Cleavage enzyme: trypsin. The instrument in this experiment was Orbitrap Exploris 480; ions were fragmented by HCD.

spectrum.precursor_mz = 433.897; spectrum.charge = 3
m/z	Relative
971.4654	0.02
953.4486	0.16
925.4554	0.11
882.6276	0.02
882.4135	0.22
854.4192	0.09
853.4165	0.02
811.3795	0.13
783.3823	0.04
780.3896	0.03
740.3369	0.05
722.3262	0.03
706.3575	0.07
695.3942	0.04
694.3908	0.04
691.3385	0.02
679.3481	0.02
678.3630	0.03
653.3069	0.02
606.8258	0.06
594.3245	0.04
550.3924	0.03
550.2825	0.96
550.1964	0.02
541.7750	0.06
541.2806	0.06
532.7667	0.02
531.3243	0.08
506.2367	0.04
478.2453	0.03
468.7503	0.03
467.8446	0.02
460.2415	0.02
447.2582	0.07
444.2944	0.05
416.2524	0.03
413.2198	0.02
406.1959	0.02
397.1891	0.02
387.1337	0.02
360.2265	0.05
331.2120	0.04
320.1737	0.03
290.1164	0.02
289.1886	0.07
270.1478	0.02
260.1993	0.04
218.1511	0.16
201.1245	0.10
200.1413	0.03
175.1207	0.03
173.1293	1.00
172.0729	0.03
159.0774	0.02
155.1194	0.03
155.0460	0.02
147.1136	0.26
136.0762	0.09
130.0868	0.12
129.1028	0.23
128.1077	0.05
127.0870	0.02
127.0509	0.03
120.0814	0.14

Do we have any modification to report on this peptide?
Nope.

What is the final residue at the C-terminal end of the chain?
K, that is, lysine.

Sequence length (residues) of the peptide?
12 residues in total.

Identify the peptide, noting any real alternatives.
* SIYRGEFSAAAK 99%

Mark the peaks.
imm. F at 120.0814, y(1)-H2O at 129.1028, y(1)-NH3 at 130.0868, imm. Y at 136.0762, y(1) at 147.1136, internal SA at 159.0774, a(2) at 173.1293, y(2)-H2O at 200.1413, b(2) at 201.1245, y(2) at 218.1511, y(3) at 289.1886, internal YR at 320.1737, y(4) at 360.2265, y(5) at 447.2582, y(9)-NH3^2 at 460.2415, y(9)^2 at 468.7503, internal YRGE at 506.2367, b(10)-H2O^2 at 532.7667, y(10)-H2O^2 at 541.2806, b(10)^2 at 541.7750, y(10)^2 at 550.2825, y(6) at 594.3245, y(11)^2 at 606.8258, a(6) at 678.3630, b(6) at 706.3575, y(8) at 780.3896